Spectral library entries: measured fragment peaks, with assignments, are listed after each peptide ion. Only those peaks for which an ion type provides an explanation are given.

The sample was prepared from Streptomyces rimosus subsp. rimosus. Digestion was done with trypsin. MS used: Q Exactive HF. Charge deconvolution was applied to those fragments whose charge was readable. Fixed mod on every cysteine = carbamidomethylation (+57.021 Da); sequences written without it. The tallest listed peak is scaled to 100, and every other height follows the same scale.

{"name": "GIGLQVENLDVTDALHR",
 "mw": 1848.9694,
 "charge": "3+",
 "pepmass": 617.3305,
 "moz": [143.118, 171.113, 175.119, 183.113, 200.140, 201.123, 211.108, 226.083, 228.135, 229.118, 242.151, 244.093, 299.172, 312.180, 339.167, 343.162, 356.691, 357.178, 425.263, 496.300, 611.327, 712.375, 926.471, 1136.575, 1153.598, 1264.630, 1282.641, 1381.711, 1491.751],
 "abundance": [100, 40, 25, 13, 17, 6, 5, 4, 47, 8, 6, 11, 23, 16, 8, 12, 5, 5, 11, 41, 32, 74, 79, 4, 33, 10, 37, 19, 27],
 "ion": ["a2", "b2", "y1", "internal VT-H2O", "a3", "internal VT", "internal VE-H2O", "internal EN-H2O", "b3", "internal VE", "internal LQ", "internal EN", "internal GLQ", "y2", "internal QVE-H2O", "internal VEN", "y6^2", "internal QVE", "y3", "y4", "y5", "y6", "y8", "y10-NH3", "y10", "y11-H2O", "y11", "y12", "y13-H2O"]}
Assignment confidence: 0.99